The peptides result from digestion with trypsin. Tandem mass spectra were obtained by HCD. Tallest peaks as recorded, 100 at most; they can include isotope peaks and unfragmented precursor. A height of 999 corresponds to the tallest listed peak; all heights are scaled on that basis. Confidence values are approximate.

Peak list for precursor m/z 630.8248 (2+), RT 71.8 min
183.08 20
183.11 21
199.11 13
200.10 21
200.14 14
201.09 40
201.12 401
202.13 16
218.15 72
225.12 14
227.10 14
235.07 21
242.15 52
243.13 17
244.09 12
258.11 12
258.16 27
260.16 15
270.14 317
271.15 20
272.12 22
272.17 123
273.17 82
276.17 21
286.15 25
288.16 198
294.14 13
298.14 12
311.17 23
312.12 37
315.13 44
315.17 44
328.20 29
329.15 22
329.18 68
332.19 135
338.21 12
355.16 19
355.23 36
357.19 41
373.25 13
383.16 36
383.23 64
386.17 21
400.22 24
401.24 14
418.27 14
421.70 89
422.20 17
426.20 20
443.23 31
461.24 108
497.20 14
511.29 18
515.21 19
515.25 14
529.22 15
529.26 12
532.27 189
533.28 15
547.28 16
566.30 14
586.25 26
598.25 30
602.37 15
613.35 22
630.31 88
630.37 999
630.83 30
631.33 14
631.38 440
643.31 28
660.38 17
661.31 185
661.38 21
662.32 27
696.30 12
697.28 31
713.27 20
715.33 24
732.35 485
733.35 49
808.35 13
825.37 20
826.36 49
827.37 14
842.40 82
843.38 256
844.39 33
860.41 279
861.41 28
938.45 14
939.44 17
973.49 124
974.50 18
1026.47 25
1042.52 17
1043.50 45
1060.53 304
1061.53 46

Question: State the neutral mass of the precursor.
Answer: Subtract 1.00728 from the m/z and multiply the result by 2: 1259.635 Da.

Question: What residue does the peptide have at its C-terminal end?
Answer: Lysine, written K.

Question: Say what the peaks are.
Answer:
mz,ion
218.15,y2 +AK
332.19,y3 +N
461.24,y4 +E
532.27,y5 +A
661.31,y6 +E
732.35,y7 +A
860.41,y8 +Q
973.49,y9 +L
1060.53,y10 +S
201.12,b2 +SL
288.16,b3 +S
401.24,b4 +L
1043.50,b10
200.14,y2-H2O
315.17,y3-NH3
443.23,y4-H2O
515.25,y5-NH3
643.31,y6-H2O
715.33,y7-NH3
842.40,y8-H2O
843.38,y8-NH3
421.70,y8-H2O++
1042.52,y10-H2O
183.11,b2-H2O
270.14,b3-H2O
383.23,b4-H2O
511.29,b5-H2O
1026.47,b10-NH3
260.16,a3
373.25,a4
630.83,prec++
183.08,internal AE-H2O
200.10,internal QA
201.09,internal AE
242.15,internal LQ
244.09,internal EN
272.12,internal AEA
311.17,internal SLQ-H2O
315.13,internal AEN
329.15,internal QAE
329.18,internal SLQ
386.17,internal AENA
400.22,internal SLQA
202.13,b2 13C
271.15,b3-H2O 13C
422.20,y8-H2O++ 13C
533.28,y5 13C
631.33,prec++ 13C
662.32,y6 13C
733.35,y7 13C
844.39,y8-NH3 13C
861.41,y8 13C
974.50,y9 13C
1061.53,y10 13C

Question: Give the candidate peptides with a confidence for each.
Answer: SLSLQAEAENAK [0.99]

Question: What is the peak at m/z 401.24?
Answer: The annotation at m/z 401.24 is b4, which stands for the first 4 residues (SLSL), charge 1+.

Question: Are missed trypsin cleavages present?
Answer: No missed cleavages.

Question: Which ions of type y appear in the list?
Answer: y2, y3, y4, y5, y6, y7, y8, y9 and y10.

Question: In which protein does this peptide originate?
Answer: Outer membrane efflux protein, putative (CT0758, Q8KED1), residues 298 to 309.